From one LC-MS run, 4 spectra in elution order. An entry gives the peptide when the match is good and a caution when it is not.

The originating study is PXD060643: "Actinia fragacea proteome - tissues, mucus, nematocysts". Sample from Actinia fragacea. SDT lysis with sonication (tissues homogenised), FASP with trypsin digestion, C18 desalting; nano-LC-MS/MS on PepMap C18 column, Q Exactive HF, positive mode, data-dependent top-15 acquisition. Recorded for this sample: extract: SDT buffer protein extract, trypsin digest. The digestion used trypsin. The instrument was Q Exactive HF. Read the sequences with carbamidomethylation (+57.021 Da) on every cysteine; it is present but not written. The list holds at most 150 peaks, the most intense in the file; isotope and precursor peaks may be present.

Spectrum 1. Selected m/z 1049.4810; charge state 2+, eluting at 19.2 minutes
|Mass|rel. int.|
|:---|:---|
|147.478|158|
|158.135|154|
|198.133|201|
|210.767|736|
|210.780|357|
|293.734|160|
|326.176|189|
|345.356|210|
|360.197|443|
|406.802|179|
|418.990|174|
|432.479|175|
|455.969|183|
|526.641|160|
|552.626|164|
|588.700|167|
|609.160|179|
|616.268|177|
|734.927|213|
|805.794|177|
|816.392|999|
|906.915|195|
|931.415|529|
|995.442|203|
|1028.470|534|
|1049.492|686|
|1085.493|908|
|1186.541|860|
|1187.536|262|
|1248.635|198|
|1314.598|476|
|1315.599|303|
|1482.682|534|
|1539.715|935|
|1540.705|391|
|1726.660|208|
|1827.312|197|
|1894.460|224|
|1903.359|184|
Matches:
#1 GQTGSQGPAGATGPN[Deamidated]GVQGDQGR (confidence 0.90)
Mods: deamidation on N15
Formula: C82H132N30O35
Explained intensity: 54%
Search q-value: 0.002
Measured neutral mass: 2096.947 Da
Peak labels: 360.20 -> y3+, 616.27 -> b7+, 816.39 -> y8+, 931.42 -> y9+, 995.44 -> b12-H2O+, 1028.47 -> y10+, 1085.49 -> y11+, 1186.54 -> y12+, 1187.54 -> y12+ 13C, 1314.60 -> y14+, 1315.60 -> y14+ 13C, 1482.68 -> y16+, 1539.72 -> y17+

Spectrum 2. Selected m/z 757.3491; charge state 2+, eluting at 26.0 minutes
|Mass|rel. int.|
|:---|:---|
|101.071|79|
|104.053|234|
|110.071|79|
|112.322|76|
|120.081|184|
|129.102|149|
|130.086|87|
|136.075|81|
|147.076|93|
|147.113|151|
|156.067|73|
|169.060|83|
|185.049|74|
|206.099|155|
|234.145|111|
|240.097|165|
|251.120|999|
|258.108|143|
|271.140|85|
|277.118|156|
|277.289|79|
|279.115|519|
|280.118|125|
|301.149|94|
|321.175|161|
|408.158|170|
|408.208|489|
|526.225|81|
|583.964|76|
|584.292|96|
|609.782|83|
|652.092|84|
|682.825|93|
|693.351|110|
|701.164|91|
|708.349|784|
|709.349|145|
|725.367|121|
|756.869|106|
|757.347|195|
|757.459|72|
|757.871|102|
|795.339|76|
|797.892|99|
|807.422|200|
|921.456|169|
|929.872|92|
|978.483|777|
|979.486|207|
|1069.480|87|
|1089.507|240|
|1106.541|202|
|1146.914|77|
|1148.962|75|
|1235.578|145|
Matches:
#1 MFEQGNVSNVSSSK (confidence 0.99)
Mods: none
Formula: C62H100N18O24S
Explained intensity: 77%
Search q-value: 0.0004
Measured neutral mass: 1512.684 Da
Peak labels: 101.07 -> immonium Q, 104.05 -> immonium M, 120.08 -> immonium F, 129.10 -> y1-H2O+, 130.09 -> y1-NH3+, 147.11 -> y1+, 234.15 -> y2+, 240.10 -> internal EQ-H2O, 251.12 -> a2+, 258.11 -> internal EQ, 271.14 -> internal GNV, 277.12 -> internal FE, 279.12 -> b2+, 280.12 -> b2+ 13C, 301.15 -> internal NVS, 321.18 -> y3+, 408.16 -> b3+, 408.21 -> y4+, 609.78 -> y12-NH3++, 682.83 -> y13-H2O++, 708.35 -> y7+, 709.35 -> y7+ 13C, 757.35 -> precursor++, 807.42 -> y8+, 921.46 -> y9+, 978.48 -> y10+, 979.49 -> y10+ 13C, 1089.51 -> y11-NH3+, 1106.54 -> y11+, 1235.58 -> y12+

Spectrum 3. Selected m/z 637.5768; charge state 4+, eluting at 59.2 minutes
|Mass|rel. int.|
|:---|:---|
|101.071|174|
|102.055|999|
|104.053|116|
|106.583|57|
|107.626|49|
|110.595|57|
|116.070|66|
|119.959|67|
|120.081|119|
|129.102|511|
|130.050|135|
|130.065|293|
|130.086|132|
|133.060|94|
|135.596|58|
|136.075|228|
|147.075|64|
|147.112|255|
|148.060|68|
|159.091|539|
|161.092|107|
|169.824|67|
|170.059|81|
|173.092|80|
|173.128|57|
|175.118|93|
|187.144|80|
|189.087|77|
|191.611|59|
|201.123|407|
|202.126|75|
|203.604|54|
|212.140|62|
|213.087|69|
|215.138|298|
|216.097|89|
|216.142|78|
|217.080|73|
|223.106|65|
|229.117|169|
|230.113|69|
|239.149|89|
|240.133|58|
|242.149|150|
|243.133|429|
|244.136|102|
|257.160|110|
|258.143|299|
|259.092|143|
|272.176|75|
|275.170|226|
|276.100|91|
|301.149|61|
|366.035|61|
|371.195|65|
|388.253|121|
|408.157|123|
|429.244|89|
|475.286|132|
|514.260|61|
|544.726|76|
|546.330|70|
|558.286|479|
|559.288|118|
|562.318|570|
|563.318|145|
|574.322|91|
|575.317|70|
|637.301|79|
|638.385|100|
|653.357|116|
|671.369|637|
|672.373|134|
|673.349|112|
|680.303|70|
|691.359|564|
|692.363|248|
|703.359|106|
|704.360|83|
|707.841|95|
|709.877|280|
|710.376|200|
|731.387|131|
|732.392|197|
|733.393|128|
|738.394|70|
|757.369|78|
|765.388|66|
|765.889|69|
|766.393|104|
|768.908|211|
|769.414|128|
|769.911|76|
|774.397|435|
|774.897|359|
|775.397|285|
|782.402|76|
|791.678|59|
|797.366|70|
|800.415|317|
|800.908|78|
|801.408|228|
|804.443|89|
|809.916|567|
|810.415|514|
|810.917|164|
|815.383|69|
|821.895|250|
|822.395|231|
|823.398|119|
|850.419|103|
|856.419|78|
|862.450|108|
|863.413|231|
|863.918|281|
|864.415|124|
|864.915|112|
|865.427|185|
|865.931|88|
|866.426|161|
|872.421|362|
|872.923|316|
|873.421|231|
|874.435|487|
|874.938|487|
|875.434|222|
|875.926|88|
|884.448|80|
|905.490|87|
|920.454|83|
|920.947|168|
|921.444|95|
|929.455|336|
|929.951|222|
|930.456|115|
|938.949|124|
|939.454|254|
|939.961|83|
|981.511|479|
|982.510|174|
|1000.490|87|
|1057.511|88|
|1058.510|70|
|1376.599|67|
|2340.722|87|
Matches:
#1 K[Methyl]SQAELEEAEERVETLESSLQK (confidence 0.45)
#2 KSQAE[Methyl]LEEAEERVETLESSLQK (confidence 0.15)
Measured neutral mass: 2546.278 Da
Peak labels for the first candidate: 101.07 -> immonium Q, 102.06 -> immonium E, 129.10 -> y1-H2O+, 130.09 -> y1-NH3+, 147.11 -> y1+, 173.13 -> internal SL-CO, 187.14 -> internal TL-CO, 189.09 -> internal ES-CO, 201.12 -> internal SL, 202.13 -> internal SL 13C, 212.14 -> b2-H2O+, 215.14 -> internal TL, 216.10 -> internal SQ, 216.14 -> internal TL 13C, 217.08 -> internal ES, 229.12 -> internal VE, 242.15 -> internal LQ, 243.13 -> internal EL, 244.14 -> internal EL 13C, 257.16 -> y2-H2O+, 258.14 -> y2-NH3+, 259.09 -> internal EE, 275.17 -> y2+, 388.25 -> y3+, 429.24 -> b4+, 475.29 -> y4+, 514.26 -> internal EERV, 558.29 -> b5+, 559.29 -> b5+ 13C, 562.32 -> y5+, 563.32 -> y5+ 13C, 653.36 -> b6-H2O+, 671.37 -> b6+, 672.37 -> b6+ 13C, 673.35 -> y6-H2O+, 691.36 -> y6+, 692.36 -> y6+ 13C, 707.84 -> b12++, 709.88 -> y12++, 710.38 -> y12++ 13C, 757.37 -> b13++, 765.39 -> y13-H2O++, 765.89 -> y13-NH3++, 766.39 -> y13-NH3++ 13C, 774.40 -> y13++, 774.90 -> y13++ 13C, 775.40 -> y13++ 13C2, 782.40 -> b7-H2O+, 800.42 -> b7+, 801.41 -> y14-NH3++, 804.44 -> y7+, 809.92 -> y14++, 810.42 -> y14++ 13C, 810.92 -> y14++ 13C2, 821.90 -> b14++, 822.40 -> b14++ 13C, 863.41 -> b15-H2O++, 863.92 -> b15-H2O++ 13C, 864.42 -> b15-H2O++ 13C2, 864.92 -> b15-H2O++ 13C3, 865.43 -> y15-H2O++, 865.93 -> y15-H2O++ 13C, 866.43 -> y15-H2O++ 13C2, 872.42 -> b15++, 872.92 -> b15++ 13C, 873.42 -> b15++ 13C2, 874.44 -> y15++, 874.94 -> y15++ 13C, 875.43 -> y15++ 13C2, 905.49 -> y8+, 920.45 -> b16-NH3++, 929.46 -> b8+, 930.46 -> b8+ 13C, 938.95 -> y16++, 939.45 -> y16++ 13C, 939.96 -> y16++ 13C2, 1000.49 -> b9+

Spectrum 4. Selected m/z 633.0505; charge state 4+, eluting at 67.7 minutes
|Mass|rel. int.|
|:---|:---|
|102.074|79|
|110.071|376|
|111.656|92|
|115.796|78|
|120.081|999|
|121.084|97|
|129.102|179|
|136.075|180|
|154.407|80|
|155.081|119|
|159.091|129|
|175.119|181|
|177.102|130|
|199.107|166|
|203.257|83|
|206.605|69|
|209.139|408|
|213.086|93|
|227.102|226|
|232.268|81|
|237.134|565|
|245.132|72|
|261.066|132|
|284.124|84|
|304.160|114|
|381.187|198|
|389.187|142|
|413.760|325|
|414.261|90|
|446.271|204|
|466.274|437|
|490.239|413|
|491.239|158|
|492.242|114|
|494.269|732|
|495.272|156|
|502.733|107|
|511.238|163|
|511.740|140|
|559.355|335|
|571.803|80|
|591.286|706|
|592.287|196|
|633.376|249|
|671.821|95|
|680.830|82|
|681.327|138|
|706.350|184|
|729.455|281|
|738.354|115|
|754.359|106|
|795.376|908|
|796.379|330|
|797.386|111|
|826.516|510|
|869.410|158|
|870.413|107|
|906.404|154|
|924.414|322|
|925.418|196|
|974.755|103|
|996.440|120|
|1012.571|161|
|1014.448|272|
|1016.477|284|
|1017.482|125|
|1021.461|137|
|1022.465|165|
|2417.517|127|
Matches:
#1 HVSGIPDYFKESFPEGFTWER picked at isotope +1 (confidence 0.99)
Mods: none
Formula: C119H162N28O34
Explained intensity: 72%
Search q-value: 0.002
Measured neutral mass: 2528.173 Da (M+1 peak)
Peak labels: 110.07 -> immonium H, 120.08 -> immonium F, 121.08 -> immonium F 13C, 136.08 -> immonium Y, 159.09 -> immonium W, 175.12 -> y1+, 199.11 -> internal PE-CO, 209.14 -> a2+, 213.09 -> internal PD, 227.10 -> internal PE, 237.13 -> b2+, 284.12 -> internal PEG, 304.16 -> y2+, 381.19 -> b4+, 389.19 -> y6-H2O++, 466.27 -> a5+, 490.24 -> y3+, 491.24 -> y3+ 13C, 492.24 -> internal FKES, 494.27 -> b5+, 495.27 -> b5+ 13C, 511.24 -> y8++, 511.74 -> y8++ 13C, 591.29 -> y4+, 592.29 -> y4+ 13C, 671.82 -> b12-H2O++, 680.83 -> b12++, 681.33 -> b12++ 13C, 706.35 -> b7+, 738.35 -> y5+, 754.36 -> b13++, 795.38 -> y6+, 796.38 -> y6+ 13C, 797.39 -> y6+ 13C2, 869.41 -> b8+, 870.41 -> b8+ 13C, 906.40 -> y7-H2O+, 924.41 -> y7+, 925.42 -> y7+ 13C, 1016.48 -> b9+, 1017.48 -> b9+ 13C, 1021.46 -> y8+, 1022.47 -> y8+ 13C